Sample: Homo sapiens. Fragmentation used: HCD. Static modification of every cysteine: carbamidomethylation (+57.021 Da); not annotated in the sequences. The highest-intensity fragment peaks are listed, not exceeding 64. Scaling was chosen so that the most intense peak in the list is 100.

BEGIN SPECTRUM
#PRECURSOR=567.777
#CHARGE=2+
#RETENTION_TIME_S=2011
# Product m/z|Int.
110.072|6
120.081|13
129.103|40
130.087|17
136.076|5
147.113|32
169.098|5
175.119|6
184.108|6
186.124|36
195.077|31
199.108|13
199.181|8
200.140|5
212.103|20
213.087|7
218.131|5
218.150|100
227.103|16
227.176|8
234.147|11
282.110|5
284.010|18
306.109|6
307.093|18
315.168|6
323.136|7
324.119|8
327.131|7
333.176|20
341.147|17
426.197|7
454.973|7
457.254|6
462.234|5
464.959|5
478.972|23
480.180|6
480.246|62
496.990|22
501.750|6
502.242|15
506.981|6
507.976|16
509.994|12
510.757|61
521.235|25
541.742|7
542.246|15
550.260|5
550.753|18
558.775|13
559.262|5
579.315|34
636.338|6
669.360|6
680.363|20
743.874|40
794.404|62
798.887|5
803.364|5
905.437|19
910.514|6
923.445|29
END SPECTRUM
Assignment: NPQ[Deamidated]NTVFDAK - 0.99
Modified residues: deamidation on Q3 | Calculated monoisotopic mass: 1133.5353 Da | Intensity explained: 63% | Cleavages seen: 9 of 9 | Observed mass: 1133.539 Da
What each peak is: immonium F at 120.081; y1-H2O at 129.103; y1-NH3 at 130.087; y1 at 147.113; a2 at 184.108; b2-NH3 at 195.077; PQ[Deamidated]-CO internal at 199.108; y2-H2O at 200.140; b2 at 212.103; y2 at 218.150; PQ[Deamidated] internal at 227.103; y3-H2O at 315.168; b3-H2O at 323.136; b3-NH3 at 324.119; y3 at 333.176; b3 at 341.147; y8++ at 462.234; y4 at 480.246; y9-H2O++ at 501.750; y9-NH3++ at 502.242; y9++ at 510.757; precursor-H2O++ at 558.775; precursor-NH3++ at 559.262; y5 at 579.315; y6 at 680.363; y7 at 794.404; y8-H2O at 905.437; y8 at 923.445